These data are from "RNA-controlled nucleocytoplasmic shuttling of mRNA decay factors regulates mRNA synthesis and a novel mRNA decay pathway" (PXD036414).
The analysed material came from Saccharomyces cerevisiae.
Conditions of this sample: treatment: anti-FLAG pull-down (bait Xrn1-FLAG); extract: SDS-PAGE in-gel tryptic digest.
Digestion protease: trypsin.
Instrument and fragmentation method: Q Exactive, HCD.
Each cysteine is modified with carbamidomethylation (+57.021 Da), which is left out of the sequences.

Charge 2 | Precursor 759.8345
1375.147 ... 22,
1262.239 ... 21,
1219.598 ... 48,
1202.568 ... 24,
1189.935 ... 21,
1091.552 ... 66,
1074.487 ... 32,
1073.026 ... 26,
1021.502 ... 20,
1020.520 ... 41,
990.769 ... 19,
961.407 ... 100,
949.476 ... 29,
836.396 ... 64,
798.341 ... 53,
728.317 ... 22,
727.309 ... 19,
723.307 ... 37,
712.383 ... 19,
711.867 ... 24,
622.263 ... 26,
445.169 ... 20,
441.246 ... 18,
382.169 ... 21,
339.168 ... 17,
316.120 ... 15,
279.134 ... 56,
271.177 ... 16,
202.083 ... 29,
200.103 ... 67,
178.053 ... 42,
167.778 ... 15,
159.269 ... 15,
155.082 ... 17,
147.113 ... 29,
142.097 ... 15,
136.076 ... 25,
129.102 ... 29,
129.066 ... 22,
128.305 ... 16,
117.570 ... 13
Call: NSDQLYASCADFK
Assignment confidence: 99%
PTMs: only the fixed ones
Chemical formula: C64H95N17O24S
Monoisotopic mass: 1517.6457 Da
Precursor mass error: +5.8 ppm
From protein: Ribosomal RNA-processing protein 9 (RRP9, Q06506)
Residues: 291-303
Protein's organism: Saccharomyces cerevisiae
Precursor neutral mass: 1517.654 Da
Fragment annotation:
- 147.11: y1
- 727.31: y6
- 798.34: y7
- 961.41: y8
- 1074.49: y9
- 1202.57: y10
- 202.08: b2
- 445.17: b4
- 129.10: y1-H2O
- 622.26: y5-H2O
- 136.08: immonium Y